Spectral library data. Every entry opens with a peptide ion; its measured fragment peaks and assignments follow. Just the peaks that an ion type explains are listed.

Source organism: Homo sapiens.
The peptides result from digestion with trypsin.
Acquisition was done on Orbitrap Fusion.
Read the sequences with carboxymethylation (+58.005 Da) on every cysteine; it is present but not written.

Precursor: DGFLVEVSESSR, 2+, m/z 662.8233
mz 120.081 intens 0.691 imm. F
mz 175.119 intens 0.131 y1
mz 185.166 intens 0.068 int. LV-CO
mz 213.161 intens 0.049 int. LV
mz 292.133 intens 0.059 a3
mz 320.126 intens 0.633 b3
mz 349.185 intens 0.067 y3
mz 433.212 intens 0.153 b4
mz 565.263 intens 0.231 y5
mz 793.375 intens 1.000 y7
mz 892.443 intens 0.757 y8
mz 1005.532 intens 0.258 y9
Est. probability: 99%

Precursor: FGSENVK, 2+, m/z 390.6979
mz 120.081 intens 1.000 imm. F
mz 129.102 intens 0.293 y1-H2O
mz 130.087 intens 0.061 y1-NH3
mz 147.113 intens 0.104 y1
mz 177.103 intens 0.052 a2
mz 205.097 intens 0.057 b2
mz 246.183 intens 0.054 y2
mz 331.126 intens 0.047 int. SEN
mz 360.226 intens 0.059 y3
mz 388.150 intens 0.062 int. GSEN
mz 489.270 intens 0.031 y4
mz 576.305 intens 0.091 y5
mz 615.313 intens 0.042 y6-H2O
mz 633.328 intens 0.236 y6
Est. probability: 99%

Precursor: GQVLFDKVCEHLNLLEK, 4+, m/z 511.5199
mz 110.071 intens 0.180 imm. H
mz 120.081 intens 0.376 imm. F
mz 129.102 intens 0.597 y1-H2O
mz 130.086 intens 0.239 y1-NH3
mz 147.113 intens 0.316 y1
mz 169.061 intens 0.633 b2-NH3
mz 185.165 intens 0.648 int. VL-CO
mz 186.087 intens 1.000 b2
mz 213.160 intens 0.247 int. VL
mz 233.166 intens 0.254 int. LF-CO
mz 244.130 intens 0.122 int. DK
mz 258.146 intens 0.226 y2-H2O
mz 261.159 intens 0.077 int. LF
mz 276.156 intens 0.242 y2
mz 285.157 intens 0.121 b3
mz 389.241 intens 0.147 y3
mz 433.761 intens 0.076 y7^2
mz 490.266 intens 0.078 int. FDKV
mz 502.326 intens 0.079 y4
mz 549.284 intens 0.505 y13^3
mz 578.791 intens 0.165 y9^2
mz 586.978 intens 0.579 y14^3
mz 616.371 intens 0.334 y5
mz 620.002 intens 0.145 y15^3
mz 620.332 intens 0.246 y15^3 isotope
mz 628.325 intens 0.252 y10^2
mz 692.374 intens 0.329 y11^2
mz 729.455 intens 0.351 y6
mz 741.372 intens 0.084 y12-NH3^2
mz 749.887 intens 0.542 y12^2
mz 823.422 intens 0.756 y13^2
mz 823.924 intens 0.903 y13^2 isotope
mz 866.514 intens 0.166 y7
mz 879.963 intens 0.211 y14^2
mz 995.551 intens 0.075 y8
mz 1156.572 intens 0.291 y9
mz 1255.643 intens 0.115 y10
Est. probability: 99%

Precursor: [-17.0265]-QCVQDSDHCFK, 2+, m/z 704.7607
mz 110.071 intens 0.200 imm. H
mz 120.081 intens 0.592 imm. F
mz 129.102 intens 0.946 y1-H2O
mz 147.113 intens 0.533 y1
mz 294.183 intens 0.313 y2
mz 344.129 intens 0.282 a3
mz 372.120 intens 0.334 b3
mz 455.194 intens 0.371 y3
mz 510.692 intens 0.557 y8-NH3^2
mz 592.262 intens 0.430 y4
mz 794.325 intens 0.621 y6
mz 909.346 intens 1.000 y7
mz 1020.386 intens 0.687 y8-NH3
Est. probability: 99%